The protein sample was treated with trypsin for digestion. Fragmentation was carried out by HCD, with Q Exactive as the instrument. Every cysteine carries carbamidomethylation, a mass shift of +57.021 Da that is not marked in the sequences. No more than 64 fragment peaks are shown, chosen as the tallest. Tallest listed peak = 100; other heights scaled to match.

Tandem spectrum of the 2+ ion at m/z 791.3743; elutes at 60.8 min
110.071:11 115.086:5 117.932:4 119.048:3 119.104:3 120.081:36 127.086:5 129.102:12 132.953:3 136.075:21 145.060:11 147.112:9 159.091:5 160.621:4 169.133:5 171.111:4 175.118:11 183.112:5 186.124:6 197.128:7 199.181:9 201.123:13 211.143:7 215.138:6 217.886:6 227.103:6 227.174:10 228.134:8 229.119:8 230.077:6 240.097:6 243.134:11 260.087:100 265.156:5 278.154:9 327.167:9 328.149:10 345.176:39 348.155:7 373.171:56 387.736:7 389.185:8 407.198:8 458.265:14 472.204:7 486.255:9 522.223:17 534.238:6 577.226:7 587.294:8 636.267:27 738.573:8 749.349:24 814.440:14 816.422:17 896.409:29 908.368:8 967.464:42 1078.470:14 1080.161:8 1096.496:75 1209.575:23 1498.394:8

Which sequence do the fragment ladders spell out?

Precursor m/z 791.3743 at 2+ works out to 1580.734 Da neutral mass.

The y series goes from the C-terminus, and its starting value is water plus a proton (19.018):
y1 147.112: +128.094 = K
y2 278.154: +131.042 = M
y3 407.198: +129.044 = E
y4 522.223: +115.025 = D
y5 636.267: +114.044 = N
y6 749.349: +113.082 = L/I
y7 896.409: +147.060 = F
y8 967.464: +71.055 = A
y9 1096.496: +129.032 = E
y10 1209.575: +113.079 = L/I
Interval from the last y ion to the full peptide (MH+): 372.17 = tentatively W + W

From the N-terminus, the b series, with one proton (1.007) as its origin:
b2 145.060: +144.053 = a mass that would fit G + S
b3 260.087: +115.027 = D
b4 373.171: +113.084 = L/I
b5 486.255: +113.084 = L/I

Result: [144.053 Da]DLLEAFLNDEMK, incomplete where a mass is shown. Each L may be isoleucine.

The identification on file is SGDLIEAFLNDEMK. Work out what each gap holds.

144.053 Da is SG, whose residues add up to 144.053.
Peptide mass: 1580.739 Da (calculated).

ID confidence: 99%
Assigned peaks: 260.09 is b3 | 1096.50 is y9 | 373.17 is b4 | 967.46 is y8 | 345.18 is a4 | 120.08 is immonium F | 896.41 is y7 | 636.27 is y5 | 749.35 is y6 | 1209.58 is y10 | 522.22 is y4 | 1078.47 is y9-H2O | 201.12 is internal DL-CO | 129.10 is y1-H2O | 145.06 is b2 | 243.13 is internal IE | 227.17 is internal LI | 147.11 is y1 | 486.26 is b5 | 199.18 is internal LI-CO | 278.15 is y2 | 389.19 is y3-H2O | 407.20 is y3 | 228.13 is internal LN | 229.12 is internal DL | 472.20 is internal LNDE | 348.16 is internal EAF | 230.08 is internal ND | 215.14 is internal IE-CO